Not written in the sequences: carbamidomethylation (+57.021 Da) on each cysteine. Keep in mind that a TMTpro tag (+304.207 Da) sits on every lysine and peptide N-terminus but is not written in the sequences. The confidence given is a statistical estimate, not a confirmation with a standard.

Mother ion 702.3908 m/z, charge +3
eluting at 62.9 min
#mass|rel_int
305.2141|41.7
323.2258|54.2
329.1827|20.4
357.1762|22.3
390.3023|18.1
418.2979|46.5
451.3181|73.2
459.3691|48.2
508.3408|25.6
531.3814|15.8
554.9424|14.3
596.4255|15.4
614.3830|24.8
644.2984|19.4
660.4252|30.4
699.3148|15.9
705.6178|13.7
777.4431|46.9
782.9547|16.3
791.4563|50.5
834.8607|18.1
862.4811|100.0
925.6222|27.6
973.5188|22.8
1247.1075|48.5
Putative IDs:
1) LLESDYFRYYK	0.99
PTMs: only the fixed ones | Elemental formula: C88[13C]14H151N17[15N]4O26 | Calculated monoisotopic mass: 2104.1490 Da | Error: +0.7 ppm | Explained intensity: 48% | Bond coverage: 7 of 10 | Source protein: ERO1-like protein alpha (ERO1A, Q96HE7) | Position in protein: 68-78 | Measured neutral mass: 2104.151 Da | Order not shown by the fragments: S4-D5, Y6-R8
Marked peaks: 305.2141 (intact tag) | 390.3023 (a1) | 418.2979 (b1) | 451.3181 (y1) | 531.3814 (b2) | 614.3830 (y2) | 660.4252 (b3) | 777.4431 (y3) | 862.4811 (b5)

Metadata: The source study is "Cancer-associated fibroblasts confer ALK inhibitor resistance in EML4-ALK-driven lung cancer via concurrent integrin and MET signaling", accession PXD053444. The sample derives from Homo sapiens. Experimental condition: run type: fraction series; extract: whole proteome (no phospho-enrichment); tmt channels: vehicle (DMSO) or ALK inhibitor (AL1), monoculture or coculture with fibroblasts, 4 replicates each; fraction: 23. Protein cleavage by trypsin. Note that the instrument was Q Exactive.